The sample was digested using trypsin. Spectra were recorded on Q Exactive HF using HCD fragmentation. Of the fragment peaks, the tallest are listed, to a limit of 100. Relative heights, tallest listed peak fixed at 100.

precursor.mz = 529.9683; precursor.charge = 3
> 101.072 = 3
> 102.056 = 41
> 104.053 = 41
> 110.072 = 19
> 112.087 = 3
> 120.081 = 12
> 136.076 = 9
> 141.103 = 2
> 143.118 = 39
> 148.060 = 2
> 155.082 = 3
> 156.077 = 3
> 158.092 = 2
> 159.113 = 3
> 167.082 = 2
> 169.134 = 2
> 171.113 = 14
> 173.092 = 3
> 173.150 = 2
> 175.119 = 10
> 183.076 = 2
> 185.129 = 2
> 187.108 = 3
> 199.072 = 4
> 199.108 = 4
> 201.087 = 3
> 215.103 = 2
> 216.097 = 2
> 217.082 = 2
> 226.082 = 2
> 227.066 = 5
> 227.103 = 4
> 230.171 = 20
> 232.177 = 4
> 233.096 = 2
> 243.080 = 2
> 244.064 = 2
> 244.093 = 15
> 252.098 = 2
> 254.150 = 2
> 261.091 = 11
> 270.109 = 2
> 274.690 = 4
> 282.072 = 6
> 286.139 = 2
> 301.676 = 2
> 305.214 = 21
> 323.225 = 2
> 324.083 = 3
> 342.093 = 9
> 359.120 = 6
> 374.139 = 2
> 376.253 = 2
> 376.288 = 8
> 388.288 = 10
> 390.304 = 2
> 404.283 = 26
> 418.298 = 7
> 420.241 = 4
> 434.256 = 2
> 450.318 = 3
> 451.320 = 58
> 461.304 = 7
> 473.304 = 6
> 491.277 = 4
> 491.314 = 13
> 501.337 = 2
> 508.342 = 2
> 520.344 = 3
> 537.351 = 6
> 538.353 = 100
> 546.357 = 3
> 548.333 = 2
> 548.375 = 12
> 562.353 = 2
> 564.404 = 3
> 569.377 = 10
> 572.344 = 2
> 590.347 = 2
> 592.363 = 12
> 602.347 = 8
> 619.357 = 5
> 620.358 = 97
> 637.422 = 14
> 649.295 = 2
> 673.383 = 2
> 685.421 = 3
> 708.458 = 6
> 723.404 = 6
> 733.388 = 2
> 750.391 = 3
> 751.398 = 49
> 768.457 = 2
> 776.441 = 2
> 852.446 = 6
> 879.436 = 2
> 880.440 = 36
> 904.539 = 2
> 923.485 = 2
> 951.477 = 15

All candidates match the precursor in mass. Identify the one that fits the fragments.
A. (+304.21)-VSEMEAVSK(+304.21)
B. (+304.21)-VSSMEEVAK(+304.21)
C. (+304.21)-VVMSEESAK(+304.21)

A: (+304.21)-VSEMEAVSK(+304.21). A count of matched b and y ions gives 10 for A, 3 for B and 2 for C.

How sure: 0.99
Marked peaks:
102.056,immonium E
104.053,immonium M
143.118,int AV-28
159.113,int VS-28
171.113,int AV
173.092,int EA-28
183.076,int EA-18
187.108,int VS
199.072,int SE-18
201.087,int EA
217.082,int SE
233.096,int EM-28
243.080,int EM-18
261.091,int EM
305.214,whole tag
376.288,a1
404.283,b1
451.320,y1
473.304,b2-18
491.314,b2
520.344,y2-18
538.353,y2
592.363,a3
602.347,b3-18
620.358,b3
637.422,y3
708.458,y4
723.404,a4
733.388,b4-18
751.398,b4
852.446,a5
880.440,b5
923.485,a6
951.477,b6